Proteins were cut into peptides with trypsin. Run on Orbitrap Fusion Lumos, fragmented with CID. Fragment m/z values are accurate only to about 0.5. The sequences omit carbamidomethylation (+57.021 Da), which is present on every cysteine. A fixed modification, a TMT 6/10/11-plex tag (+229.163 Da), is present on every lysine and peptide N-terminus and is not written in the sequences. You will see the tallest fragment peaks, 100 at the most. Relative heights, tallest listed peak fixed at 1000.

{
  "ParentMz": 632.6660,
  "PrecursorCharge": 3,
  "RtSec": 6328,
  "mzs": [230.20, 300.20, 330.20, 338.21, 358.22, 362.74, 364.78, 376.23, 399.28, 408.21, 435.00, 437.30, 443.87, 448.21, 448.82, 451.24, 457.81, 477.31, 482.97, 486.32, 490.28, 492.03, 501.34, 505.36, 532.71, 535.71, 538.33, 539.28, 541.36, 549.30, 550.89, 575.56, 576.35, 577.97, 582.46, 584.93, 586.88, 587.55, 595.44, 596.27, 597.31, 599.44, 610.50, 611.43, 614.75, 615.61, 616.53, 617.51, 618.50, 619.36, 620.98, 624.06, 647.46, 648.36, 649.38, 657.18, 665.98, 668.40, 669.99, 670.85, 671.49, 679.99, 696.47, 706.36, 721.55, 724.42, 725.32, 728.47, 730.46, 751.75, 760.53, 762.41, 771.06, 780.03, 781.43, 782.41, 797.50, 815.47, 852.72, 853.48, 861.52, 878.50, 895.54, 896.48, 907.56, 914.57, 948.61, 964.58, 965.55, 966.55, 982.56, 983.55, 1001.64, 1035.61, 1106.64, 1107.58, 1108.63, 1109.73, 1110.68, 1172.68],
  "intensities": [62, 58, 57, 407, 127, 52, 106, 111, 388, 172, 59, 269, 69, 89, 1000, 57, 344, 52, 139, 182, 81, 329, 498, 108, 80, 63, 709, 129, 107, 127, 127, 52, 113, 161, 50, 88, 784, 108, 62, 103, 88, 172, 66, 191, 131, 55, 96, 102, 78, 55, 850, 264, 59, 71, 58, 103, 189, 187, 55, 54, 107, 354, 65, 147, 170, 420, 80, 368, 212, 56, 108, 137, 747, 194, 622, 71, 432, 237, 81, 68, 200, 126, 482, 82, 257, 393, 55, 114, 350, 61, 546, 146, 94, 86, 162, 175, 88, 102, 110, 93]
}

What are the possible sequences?
QQLESVSNGWTVYR 99%

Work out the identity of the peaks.
a1+ at 330.20 | y2+ at 338.21 | b1+ at 358.22 | y5++ at 362.74 | y3+ at 437.30 | y7++ at 448.21 | b2+ at 486.32 | y8++ at 492.03 | b7++ at 501.34 | y4+ at 538.33 | y4+ isotope at 539.28 | y9++ at 541.36 | b8-H2O++ at 549.30 | b9-H2O++ at 577.97 | b3-NH3+ at 582.46 | y10++ at 584.93 | b9++ at 586.88 | b3+ at 599.44 | b10++ at 679.99 | b11-H2O++ at 721.55 | y5+ at 724.42 | y5+ isotope at 725.32 | b4+ at 728.47 | b11++ at 730.46 | b12-H2O++ at 771.06 | b12++ at 780.03 | y6+ at 781.43 | y6+ isotope at 782.41 | b5-H2O+ at 797.50 | b5+ at 815.47 | b13++ at 861.52 | y7-NH3+ at 878.50 | y7+ at 895.54 | y7+ isotope at 896.48 | b6+ at 914.57 | y8+ at 982.56 | y8+ isotope at 983.55 | b7+ at 1001.64 | b9+ at 1172.68

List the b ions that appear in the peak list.
b1, b2, b3, b4, b5, b6, b7, b9, b10, b11, b12 and b13.